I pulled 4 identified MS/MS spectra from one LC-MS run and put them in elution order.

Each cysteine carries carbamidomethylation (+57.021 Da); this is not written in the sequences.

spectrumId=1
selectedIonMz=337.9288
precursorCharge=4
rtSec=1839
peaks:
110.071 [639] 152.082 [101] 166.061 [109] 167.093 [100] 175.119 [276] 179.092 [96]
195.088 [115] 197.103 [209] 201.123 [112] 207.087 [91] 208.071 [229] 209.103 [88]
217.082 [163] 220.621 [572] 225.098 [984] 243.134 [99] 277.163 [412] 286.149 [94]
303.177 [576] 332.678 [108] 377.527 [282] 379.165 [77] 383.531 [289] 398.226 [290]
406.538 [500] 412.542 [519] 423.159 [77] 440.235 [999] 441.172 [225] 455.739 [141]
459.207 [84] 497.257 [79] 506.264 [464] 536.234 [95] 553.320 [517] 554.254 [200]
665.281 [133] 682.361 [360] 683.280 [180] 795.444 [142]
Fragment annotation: 110.071 -> H immonium, 175.119 -> y1, 197.103 -> internal SH-CO, 201.123 -> b2, 207.087 -> internal SH-H2O, 217.082 -> internal TD, 220.621 -> y3^2, 225.098 -> internal SH, 243.134 -> internal LE, 277.163 -> y4^2, 286.149 -> y2-NH3, 303.177 -> y2, 332.678 -> y5-H2O^2, 383.531 -> y9^3, 398.226 -> y6^2, 412.542 -> y10^3, 440.235 -> y3, 441.172 -> internal SHTD, 455.739 -> y7^2, 459.207 -> internal TDLE, 497.257 -> y8-H2O^2, 506.264 -> y8^2, 553.320 -> y4, 554.254 -> b5, 682.361 -> y5, 795.444 -> y6
What it could be:
- LSHTDLELHQR [confident]
Elemental formula: C57H93N19O19
Error: -2.5 ppm
Protein's organism: Homo sapiens
Order not fixed by the main ion series: none

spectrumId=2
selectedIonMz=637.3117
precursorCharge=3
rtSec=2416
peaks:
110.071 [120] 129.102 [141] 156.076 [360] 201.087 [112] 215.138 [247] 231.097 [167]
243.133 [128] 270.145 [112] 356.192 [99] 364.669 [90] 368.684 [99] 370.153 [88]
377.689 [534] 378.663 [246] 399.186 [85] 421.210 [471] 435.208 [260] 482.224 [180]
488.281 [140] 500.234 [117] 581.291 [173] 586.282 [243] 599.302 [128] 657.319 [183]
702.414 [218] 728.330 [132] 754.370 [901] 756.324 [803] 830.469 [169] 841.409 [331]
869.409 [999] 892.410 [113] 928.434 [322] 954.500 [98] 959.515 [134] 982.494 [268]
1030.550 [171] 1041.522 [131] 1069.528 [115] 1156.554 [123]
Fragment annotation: 110.071 -> H immonium, 156.076 -> y1, 231.097 -> internal TE, 270.145 -> internal PAT, 356.192 -> y3, 368.684 -> y7-H2O^2, 370.153 -> b7-NH3^2, 377.689 -> y7^2, 378.663 -> b7^2, 399.186 -> internal PATE, 421.210 -> y8^2, 435.208 -> b8^2, 500.234 -> internal PATET, 586.282 -> y5, 599.302 -> internal PATETV, 657.319 -> y6, 728.330 -> a7, 754.370 -> y7, 756.324 -> b7, 841.409 -> y8, 869.409 -> b8, 928.434 -> y9, 954.500 -> a9, 982.494 -> b9, 1041.522 -> y10, 1069.528 -> b10, 1156.554 -> b11
What it could be:
- SDDRPNALLSSPATETVH [confident]
Elemental formula: C79H128N24O31
Error: -2.3 ppm
Protein's organism: Homo sapiens
Order not fixed by the main ion series: S1-A7, T14-E15, T16-V17

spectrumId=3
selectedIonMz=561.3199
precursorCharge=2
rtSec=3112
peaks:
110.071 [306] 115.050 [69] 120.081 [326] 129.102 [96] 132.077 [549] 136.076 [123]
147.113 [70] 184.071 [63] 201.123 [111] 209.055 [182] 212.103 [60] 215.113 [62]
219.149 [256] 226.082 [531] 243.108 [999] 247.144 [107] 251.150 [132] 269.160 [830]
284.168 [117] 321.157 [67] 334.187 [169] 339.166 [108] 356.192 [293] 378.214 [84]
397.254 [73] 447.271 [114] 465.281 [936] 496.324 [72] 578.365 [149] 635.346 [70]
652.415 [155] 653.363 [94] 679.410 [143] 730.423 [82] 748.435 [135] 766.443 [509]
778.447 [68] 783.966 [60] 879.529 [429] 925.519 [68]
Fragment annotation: 110.071 -> H immonium, 201.123 -> internal LS, 215.113 -> a2, 226.082 -> b2-NH3, 243.108 -> b2, 251.150 -> y2-H2O, 269.160 -> y2, 334.187 -> internal PVH, 339.166 -> b3-NH3, 356.192 -> b3, 447.271 -> y4-H2O, 465.281 -> y4, 578.365 -> y5, 679.410 -> y6, 748.435 -> y7-H2O, 766.443 -> y7, 879.529 -> y8
What it could be:
- NQLSTLPVHL [confident]
Elemental formula: C50H84N14O15
Error: +1.1 ppm
Protein's organism: Homo sapiens
Order not fixed by the main ion series: N1-Q2, P7-V8, H9-L10

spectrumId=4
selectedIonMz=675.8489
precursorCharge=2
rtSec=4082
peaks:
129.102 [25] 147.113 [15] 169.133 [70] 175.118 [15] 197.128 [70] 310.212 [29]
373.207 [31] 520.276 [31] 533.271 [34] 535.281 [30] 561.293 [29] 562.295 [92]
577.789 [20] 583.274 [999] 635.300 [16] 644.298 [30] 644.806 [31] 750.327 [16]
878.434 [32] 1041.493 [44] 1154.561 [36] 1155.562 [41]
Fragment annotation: 129.102 -> y1-H2O, 147.113 -> y1, 169.133 -> a2, 197.128 -> b2, 310.212 -> b3, 373.207 -> y3, 520.276 -> y4, 577.789 -> y9^2, 635.300 -> y5, 750.327 -> y6, 878.434 -> y7, 1041.493 -> y8, 1154.561 -> y9, 1155.562 -> y9 isotope
What it could be:
- PVLYKDDFPEK [confident]
Elemental formula: C64H95N13O19
Error: -2.6 ppm
Protein's organism: Homo sapiens
Order not fixed by the main ion series: P1-V2, P9-E10

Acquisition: Sample species: Homo sapiens. These are HCD spectra.